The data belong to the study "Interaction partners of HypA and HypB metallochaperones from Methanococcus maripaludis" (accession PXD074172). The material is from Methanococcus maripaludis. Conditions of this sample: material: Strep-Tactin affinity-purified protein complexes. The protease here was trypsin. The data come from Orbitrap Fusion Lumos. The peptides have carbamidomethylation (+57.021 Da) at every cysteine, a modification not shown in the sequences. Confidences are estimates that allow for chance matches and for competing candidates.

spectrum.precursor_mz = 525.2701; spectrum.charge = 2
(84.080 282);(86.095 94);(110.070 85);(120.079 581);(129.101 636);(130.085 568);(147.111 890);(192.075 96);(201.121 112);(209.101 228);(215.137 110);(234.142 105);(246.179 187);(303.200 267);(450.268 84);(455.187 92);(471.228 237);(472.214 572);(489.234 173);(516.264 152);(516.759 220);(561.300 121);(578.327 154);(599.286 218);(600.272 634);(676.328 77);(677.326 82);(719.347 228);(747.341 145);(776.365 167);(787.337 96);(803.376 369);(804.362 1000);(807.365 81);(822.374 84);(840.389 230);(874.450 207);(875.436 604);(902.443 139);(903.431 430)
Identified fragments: 804.362 is b7 | 147.111 is y1 | 129.101 is y1-H2O | 600.272 is b5 | 875.436 is y8-H2O | 120.079 is imm F | 472.214 is b4 | 130.085 is y1-NH3 | 903.431 is b8 | 84.080 is imm K-NH3 | 303.200 is y3 | 719.347 is a6 | 516.759 is p-NH3(2+) | 246.179 is y2 | 776.365 is a7 | 578.327 is y5 | 516.264 is p-H2O(2+) | 747.341 is b6 | 561.300 is y5-NH3 | 787.337 is b7-NH3 | 455.187 is b4-NH3 | 450.268 is y4 | 676.328 is y6-NH3
Assignment: RAQ[+0.9840]DQFGVK, 95%
PTMs: deamidation on Q3; Calculated monoisotopic mass: 1048.5302 Da; Precursor error: -4.3 ppm; Bond coverage: 5 of 8; Protein: H(2)/formate:CoB-CoM heterodisulfide,ferredoxin reductase subunit A (hdrA, Q6LWL2); Taxon: Methanococcus maripaludis; Observed mass: 1048.526 Da